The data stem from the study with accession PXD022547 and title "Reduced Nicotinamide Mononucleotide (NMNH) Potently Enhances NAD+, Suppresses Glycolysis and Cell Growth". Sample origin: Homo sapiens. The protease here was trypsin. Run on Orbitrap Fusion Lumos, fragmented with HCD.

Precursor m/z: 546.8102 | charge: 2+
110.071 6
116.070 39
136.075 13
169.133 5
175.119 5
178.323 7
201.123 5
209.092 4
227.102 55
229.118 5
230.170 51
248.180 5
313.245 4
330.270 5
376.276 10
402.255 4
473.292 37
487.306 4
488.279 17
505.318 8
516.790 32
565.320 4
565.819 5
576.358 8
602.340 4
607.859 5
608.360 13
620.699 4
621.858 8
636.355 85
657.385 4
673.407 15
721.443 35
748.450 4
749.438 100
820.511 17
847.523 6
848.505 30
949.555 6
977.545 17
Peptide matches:
* K(tmt)DYLVEP 60%
Observed mass: 1091.606 Da
Peaks accounted for: {"y1+": 116.07, "Imm-Y": 136.08, "VE-CO internal": 201.12, "y2-H2O+": 227.10, "VE internal": 229.12, "cleaved tag": 230.17, "a1+": 330.27, "b2+": 473.29, "a3+": 608.36, "b3+": 636.36, "a4+": 721.44, "b4+": 749.44, "a5+": 820.51, "b5+": 848.51, "a6+": 949.56, "b6+": 977.55}